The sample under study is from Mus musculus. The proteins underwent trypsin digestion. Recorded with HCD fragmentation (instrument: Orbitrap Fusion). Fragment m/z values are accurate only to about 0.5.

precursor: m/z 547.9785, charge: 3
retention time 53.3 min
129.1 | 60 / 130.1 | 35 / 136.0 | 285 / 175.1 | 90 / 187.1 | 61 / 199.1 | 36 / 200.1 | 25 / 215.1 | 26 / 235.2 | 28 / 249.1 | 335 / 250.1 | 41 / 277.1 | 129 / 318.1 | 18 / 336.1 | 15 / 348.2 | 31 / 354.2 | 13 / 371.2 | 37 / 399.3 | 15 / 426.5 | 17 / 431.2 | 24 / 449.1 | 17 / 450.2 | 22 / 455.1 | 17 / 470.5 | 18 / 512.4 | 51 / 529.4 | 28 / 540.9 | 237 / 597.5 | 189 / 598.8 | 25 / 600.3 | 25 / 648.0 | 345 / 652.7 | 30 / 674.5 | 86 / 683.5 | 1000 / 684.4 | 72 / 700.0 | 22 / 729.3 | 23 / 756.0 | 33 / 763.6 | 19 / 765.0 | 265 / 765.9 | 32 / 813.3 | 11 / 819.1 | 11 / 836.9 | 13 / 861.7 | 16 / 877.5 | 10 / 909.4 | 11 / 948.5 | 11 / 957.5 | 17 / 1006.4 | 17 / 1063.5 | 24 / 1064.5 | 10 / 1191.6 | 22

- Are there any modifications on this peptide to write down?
  No reportable modification.

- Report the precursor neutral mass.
  1640.914 Da = 3 × (m/z − 1.00728).

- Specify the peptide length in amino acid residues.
  14 amino acid residues.

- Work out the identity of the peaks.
  175.1 [y1 +R], 371.2 [y3 +PV], 512.4 [y8++], 540.9 [y9++ +G], 597.5 [y10++ +L], 648.0 [y11++ +T], 683.5 [y12++ +A], 765.0 [y13++ +Y], 277.1 [b2 +LY], 348.2 [b3 +A], 1063.5 [y9-NH3], 674.5 [y12-H2O++], 756.0 [y13-H2O++], 431.2 [b4-H2O], 249.1 [a2], 136.0 [immonium Y], 1064.5 [y9-NH3 isotope]

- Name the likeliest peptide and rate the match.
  {"LYATLGPNWRVPVR": "confident, 99%"}